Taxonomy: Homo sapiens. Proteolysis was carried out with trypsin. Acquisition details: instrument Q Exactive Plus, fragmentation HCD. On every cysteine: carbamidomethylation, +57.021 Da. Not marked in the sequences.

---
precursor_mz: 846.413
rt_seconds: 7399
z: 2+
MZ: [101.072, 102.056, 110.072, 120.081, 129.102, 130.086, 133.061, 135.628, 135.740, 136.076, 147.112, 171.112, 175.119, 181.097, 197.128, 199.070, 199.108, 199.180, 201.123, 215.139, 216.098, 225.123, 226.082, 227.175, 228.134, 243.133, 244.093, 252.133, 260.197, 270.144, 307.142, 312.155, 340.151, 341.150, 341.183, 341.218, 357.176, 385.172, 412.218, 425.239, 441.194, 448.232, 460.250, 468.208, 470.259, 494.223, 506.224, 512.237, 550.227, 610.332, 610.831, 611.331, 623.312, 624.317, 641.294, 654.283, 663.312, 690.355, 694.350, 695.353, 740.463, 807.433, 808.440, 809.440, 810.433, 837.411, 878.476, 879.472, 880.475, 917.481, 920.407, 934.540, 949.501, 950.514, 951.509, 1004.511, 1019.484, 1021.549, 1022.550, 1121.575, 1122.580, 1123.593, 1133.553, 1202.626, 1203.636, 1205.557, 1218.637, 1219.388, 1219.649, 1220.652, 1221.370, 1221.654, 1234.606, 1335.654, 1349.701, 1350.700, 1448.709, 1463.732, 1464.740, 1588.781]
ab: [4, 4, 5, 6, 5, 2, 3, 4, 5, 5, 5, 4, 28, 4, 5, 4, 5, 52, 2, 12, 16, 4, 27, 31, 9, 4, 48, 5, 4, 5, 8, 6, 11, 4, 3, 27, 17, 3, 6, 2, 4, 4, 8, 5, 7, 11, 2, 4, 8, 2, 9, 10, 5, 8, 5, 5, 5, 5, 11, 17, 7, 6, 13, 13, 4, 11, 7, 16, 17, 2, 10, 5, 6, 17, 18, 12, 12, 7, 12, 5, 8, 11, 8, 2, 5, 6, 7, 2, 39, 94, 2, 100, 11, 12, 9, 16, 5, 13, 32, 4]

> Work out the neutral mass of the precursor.
The value is 1690.811 Da, the product of (m/z − 1.00728) and 2.

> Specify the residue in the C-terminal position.
The residue is arginine (R).

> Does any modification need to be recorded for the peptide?
No modifications to list.

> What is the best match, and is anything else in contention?
1. QDLTTESNLLECIR: 99%

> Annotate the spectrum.
a1+ at 101.072 | imm(E) at 102.056 | y1+ at 175.119 | a2+ at 216.098 | b2-H2O+ at 226.082 | b2+ at 244.093 | b3-NH3+ at 340.151 | b3+ at 357.176 | b4-NH3+ at 441.194 | y3+ at 448.232 | y5+ at 690.355 | precursor-H2O++ at 837.411 | y7+ at 917.481 | y8+ at 1004.511 | y9+ at 1133.553 | y10+ at 1234.606 | y11+ at 1335.654